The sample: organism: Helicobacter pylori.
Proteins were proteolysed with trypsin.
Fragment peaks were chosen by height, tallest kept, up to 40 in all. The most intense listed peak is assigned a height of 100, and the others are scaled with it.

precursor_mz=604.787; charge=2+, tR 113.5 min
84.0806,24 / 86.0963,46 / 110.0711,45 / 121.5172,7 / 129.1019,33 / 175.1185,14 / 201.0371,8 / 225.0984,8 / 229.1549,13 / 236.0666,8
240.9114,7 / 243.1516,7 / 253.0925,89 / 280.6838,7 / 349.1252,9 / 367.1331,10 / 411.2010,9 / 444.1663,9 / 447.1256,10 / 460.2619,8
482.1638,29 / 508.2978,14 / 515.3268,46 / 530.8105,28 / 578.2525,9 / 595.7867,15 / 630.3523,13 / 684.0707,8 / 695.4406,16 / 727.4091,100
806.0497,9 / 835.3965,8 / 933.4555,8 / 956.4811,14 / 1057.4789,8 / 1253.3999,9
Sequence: DHNDPN(deam)GLVAR
Posterior probability: 0.99
Modified residues: deamidation on N6; Chemical formula: C49H77N17O19; Monoisotopic mass: 1207.5582 Da; Matched intensity: 62%; Bonds covered: 6 of 10; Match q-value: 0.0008; Protein match: Type IV secretion system protein CagE (cagE, Q48252); Location: 750-760; Observed mass: 1207.559 Da; Stretches of unproven order: D1-H2, G7-A10
Ions assigned:
imm. L/I	86.0963
imm. H	110.0711
y1	175.1185
a2	225.0984
b2	253.0925
b3-H2O	349.1252
b3	367.1331
b4	482.1638
y5	515.3268
parent-H2O^2	595.7867
y6	630.3523
y7	727.4091
y9	956.4811